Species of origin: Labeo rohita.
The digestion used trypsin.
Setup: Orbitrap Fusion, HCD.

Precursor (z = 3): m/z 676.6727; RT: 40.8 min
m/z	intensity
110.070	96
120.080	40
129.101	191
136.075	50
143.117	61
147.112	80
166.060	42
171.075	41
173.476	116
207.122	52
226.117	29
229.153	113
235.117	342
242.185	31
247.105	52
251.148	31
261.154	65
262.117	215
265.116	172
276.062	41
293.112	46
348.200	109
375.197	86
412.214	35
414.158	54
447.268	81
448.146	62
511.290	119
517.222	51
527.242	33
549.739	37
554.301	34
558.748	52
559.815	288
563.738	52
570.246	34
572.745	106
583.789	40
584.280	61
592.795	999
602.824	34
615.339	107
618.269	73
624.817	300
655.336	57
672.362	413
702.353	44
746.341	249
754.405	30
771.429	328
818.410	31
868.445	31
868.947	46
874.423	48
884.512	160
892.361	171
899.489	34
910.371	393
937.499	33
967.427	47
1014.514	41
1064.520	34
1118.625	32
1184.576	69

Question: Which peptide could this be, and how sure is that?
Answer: {"EYTGTKDDPHIVPSINNK": 0.99}

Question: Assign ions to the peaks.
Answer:
imm. H: 110.070
y1-H2O: 129.101
imm. Y: 136.075
y1: 147.112
y2: 261.154
a2: 265.116
b2: 293.112
int PHI: 348.200
y3: 375.197
int PSIN: 412.214
int PHIV: 447.268
y9^2: 511.290
y10^2: 559.815
b10-H2O^2: 563.738
b10^2: 572.745
y6-NH3: 655.336
y6: 672.362
y7-NH3: 754.405
y7: 771.429
y16^2: 868.445
y16^2 iso1: 868.947
y8: 884.512
b8-H2O: 892.361
b8: 910.371
y10: 1118.625

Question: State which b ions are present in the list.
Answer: b2, b8 and b10.

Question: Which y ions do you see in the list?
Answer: y1, y2, y3, y6, y7, y8, y9, y10 and y16.

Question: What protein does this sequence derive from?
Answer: Cytochrome c oxidase subunit 5B, mitochondrial (ROHU_031445, A0A498LNK7), residues 153 to 170; the same sequence is also encoded elsewhere (other genes: 1).

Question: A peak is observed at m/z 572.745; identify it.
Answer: m/z 572.745 is assigned as b10^2, that is, the first 10 residues (EYTGTKDDPH), charge 2+.